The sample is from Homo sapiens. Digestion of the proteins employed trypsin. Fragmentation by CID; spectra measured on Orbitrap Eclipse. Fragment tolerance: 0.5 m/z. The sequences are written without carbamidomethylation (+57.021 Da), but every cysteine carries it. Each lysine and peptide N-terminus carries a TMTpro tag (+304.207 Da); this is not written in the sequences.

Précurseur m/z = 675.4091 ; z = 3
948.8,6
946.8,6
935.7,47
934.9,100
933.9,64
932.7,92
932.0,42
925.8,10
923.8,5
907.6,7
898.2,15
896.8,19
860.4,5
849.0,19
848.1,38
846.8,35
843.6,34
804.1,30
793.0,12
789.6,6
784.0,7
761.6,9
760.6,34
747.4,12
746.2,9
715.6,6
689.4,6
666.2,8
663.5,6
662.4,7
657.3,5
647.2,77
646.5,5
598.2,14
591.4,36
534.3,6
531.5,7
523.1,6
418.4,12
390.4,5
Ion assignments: 534.3 [y6+], 647.2 [y7+ +L], 843.6 [y9+ +PV], 747.4 [y12++ +MSK], 804.1 [y13++ +L], 418.4 [b1+ +I], 531.5 [b2+ +L], 662.4 [b3+ +M], 591.4 [b5++ +SK], 689.4 [b7++ +PV], 746.2 [b8++ +L], 789.6 [b9++ +S], 846.8 [b11++ +GG], 896.8 [b12++ +T], 925.8 [b13++ +G]
Hits:
  ILMSKPVLSGGTGR (99%)
Mods: only the fixed ones; Elemental formula: C77[13C]14H160N20[15N]4O24S; Precursor error: -2.7 ppm; Explained intensity: 35%; Source protein: MYND-type zinc finger-containing chromatin reader ZMYND8 (ZMYND8, Q9ULU4); Residues: 409-422; Stretches of unproven order: S4-K5, P6-V7